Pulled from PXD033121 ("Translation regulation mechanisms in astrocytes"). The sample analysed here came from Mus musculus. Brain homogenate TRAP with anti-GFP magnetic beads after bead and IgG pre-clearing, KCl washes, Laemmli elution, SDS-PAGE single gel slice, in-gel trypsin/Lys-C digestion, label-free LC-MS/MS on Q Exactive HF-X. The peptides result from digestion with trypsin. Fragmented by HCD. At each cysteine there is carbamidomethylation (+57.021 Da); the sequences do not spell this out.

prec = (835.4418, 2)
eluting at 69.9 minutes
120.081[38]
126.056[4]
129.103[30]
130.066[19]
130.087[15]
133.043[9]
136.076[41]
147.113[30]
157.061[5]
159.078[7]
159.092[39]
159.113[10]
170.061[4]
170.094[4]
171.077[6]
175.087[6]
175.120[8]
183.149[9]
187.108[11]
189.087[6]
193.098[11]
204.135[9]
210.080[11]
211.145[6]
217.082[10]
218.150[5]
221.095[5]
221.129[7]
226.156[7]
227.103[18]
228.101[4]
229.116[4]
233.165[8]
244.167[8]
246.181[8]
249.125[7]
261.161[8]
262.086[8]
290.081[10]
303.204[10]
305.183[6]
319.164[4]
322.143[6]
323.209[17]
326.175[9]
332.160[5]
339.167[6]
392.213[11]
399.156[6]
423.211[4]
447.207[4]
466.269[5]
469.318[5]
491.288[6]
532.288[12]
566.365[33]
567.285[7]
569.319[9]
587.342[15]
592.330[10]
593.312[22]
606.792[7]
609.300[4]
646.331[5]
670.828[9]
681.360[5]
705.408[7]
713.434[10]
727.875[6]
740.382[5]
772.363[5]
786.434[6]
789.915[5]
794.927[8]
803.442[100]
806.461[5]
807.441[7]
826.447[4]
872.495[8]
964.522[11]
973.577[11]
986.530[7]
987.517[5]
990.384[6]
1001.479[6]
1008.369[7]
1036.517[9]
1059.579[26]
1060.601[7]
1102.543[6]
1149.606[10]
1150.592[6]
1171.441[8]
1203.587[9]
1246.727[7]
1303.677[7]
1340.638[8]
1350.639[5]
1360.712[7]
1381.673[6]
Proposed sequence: FRLDNLLNM[Oxidation]AYGVK (prob. 99%)
Modified residues: oxidation on M9 | Formula: C75H120N20O21S | Monoisotopic mass: 1668.8658 Da | Explained intensity: 32% | Bonds covered: 9 of 13 | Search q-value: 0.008 | Neutral mass: 1668.869 Da | Order not shown by the fragments: F1-D4
Fragment ions: imm(F) at 120.081; y1-H2O at 129.103; y1-NH3 at 130.087; imm(Y) at 136.076; y1 at 147.113; y2 at 246.181; y3 at 303.204; y4 at 466.269; b4 at 532.288; b9(2+) at 567.285; b5 at 646.331; parent-CH4SO(2+) at 803.442; parent-H2O(2+) at 826.447; b7 at 872.495; b8 at 986.530; b11-CH4SO at 1303.677; b11-NH3 at 1350.639